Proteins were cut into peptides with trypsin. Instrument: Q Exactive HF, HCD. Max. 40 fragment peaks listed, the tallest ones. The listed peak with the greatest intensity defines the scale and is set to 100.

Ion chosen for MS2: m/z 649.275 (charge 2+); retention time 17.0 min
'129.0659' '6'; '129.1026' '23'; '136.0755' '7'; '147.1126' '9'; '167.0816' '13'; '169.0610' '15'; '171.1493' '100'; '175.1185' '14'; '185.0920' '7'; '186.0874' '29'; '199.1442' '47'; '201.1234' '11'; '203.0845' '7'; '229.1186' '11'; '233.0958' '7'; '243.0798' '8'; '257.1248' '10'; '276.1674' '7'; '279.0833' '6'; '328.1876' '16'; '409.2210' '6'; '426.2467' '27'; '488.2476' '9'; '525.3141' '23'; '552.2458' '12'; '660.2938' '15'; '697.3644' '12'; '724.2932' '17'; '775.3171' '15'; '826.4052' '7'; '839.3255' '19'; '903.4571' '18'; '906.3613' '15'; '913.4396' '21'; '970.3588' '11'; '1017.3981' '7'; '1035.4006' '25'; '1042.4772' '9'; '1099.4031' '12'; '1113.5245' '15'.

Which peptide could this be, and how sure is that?
1. VVEMDGDEM(ox)TR [0.99]

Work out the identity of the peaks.
175.1185 (y1), 276.1674 (y2), 552.2458 (y4), 724.2932 (y6), 839.3255 (y7), 970.3588 (y8), 1099.4031 (y9), 199.1442 (b2), 328.1876 (b3), 488.2476 (y4-CH4SO), 660.2938 (y6-CH4SO), 775.3171 (y7-CH4SO), 906.3613 (y8-CH4SO), 1035.4006 (y9-CH4SO), 171.1493 (a2)

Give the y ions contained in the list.
y1, y2, y4, y6, y7, y8 and y9.

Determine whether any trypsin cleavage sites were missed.
No missed sites.

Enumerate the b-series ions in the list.
b2 and b3.